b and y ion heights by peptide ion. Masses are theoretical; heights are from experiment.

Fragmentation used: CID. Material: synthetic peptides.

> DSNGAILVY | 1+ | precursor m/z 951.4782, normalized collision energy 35
[445.168, 4] <b5>
[507.318, 1] <y4>
[558.252, 7] <b6>
[635.376, 1] <y6>
[671.336, 16] <b7>
[770.404, 100] <b8>
[836.451, 2] <y8>

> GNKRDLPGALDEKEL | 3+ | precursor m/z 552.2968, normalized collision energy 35
[172.072, 1] <b2>
[195.123, 4] <y3 2+>
[228.638, 1] <b4 2+>
[261.145, 3] <y2>
[286.151, 6] <b5 2+>
[342.693, 11] <b6 2+>
[373.700, 7] <y6 2+>
[389.239, 6] <y3>
[391.219, 11] <b7 2+>
[419.730, 7] <b8 2+>
[437.729, 3] <y8 2+>
[455.249, 48] <b9 2+>
[456.268, 4] <b4>
[486.256, 37] <y9 2+>
[511.791, 45] <b10 2+>
[518.282, 28] <y4>
[542.798, 9] <y10 2+>
[569.304, 86] <b11 2+>
[571.295, 17] <b5>
[633.309, 64] <y5>
[678.362, 4] <y12 2+>
[684.379, 45] <b6>
[697.873, 100] <b13 2+>
[742.409, 5] <y13 2+>
[746.393, 21] <y6>
[762.394, 26] <b14 2+>
[799.431, 1] <y14 2+>
[817.430, 5] <y7>
[838.453, 4] <b8>
[874.452, 13] <y8>
[909.490, 8] <b9>
[971.504, 8] <y9>
[1022.574, 2] <b10>
[1137.601, 3] <b11>
[1266.644, 1] <b12>

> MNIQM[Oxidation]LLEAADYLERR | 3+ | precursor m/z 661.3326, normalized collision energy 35
[246.091, 14] <b2>
[331.220, 2] <y2>
[359.175, 7] <b3>
[368.709, 8] <y5 2+>
[487.233, 2] <b4>
[497.259, 4] <y8 2+>
[561.781, 8] <y9 2+>
[618.323, 13] <y10 2+>
[634.269, 7] <b5>
[674.865, 15] <y11 2+>
[736.410, 3] <y5>
[748.382, 46] <y12 2+>
[812.412, 91] <y13 2+>
[851.437, 2] <y6>
[860.437, 1] <b7>
[868.954, 100] <y14 2+>
[925.975, 47] <y15 2+>

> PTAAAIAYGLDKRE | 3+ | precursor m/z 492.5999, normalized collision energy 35
[199.108, 7] <b2>
[216.632, 8] <y3 2+>
[270.145, 2] <b3>
[304.162, 3] <y2>
[330.687, 2] <y5 2+>
[341.182, 2] <b4>
[359.198, 4] <y6 2+>
[412.219, 4] <b5>
[432.257, 16] <y3>
[440.730, 13] <y7 2+>
[476.248, 7] <y8 2+>
[525.303, 5] <b6>
[532.790, 7] <y9 2+>
[547.283, 6] <y4>
[568.309, 27] <y10 2+>
[596.340, 8] <b7>
[603.828, 22] <y11 2+>
[639.346, 100] <y12 2+>
[660.367, 3] <y5>
[664.870, 12] <b13 2+>
[689.870, 68] <y13 2+>
[717.389, 14] <y6>
[816.425, 2] <b9>
[880.452, 7] <y7>
[951.489, 6] <y8>
[1044.536, 3] <b11>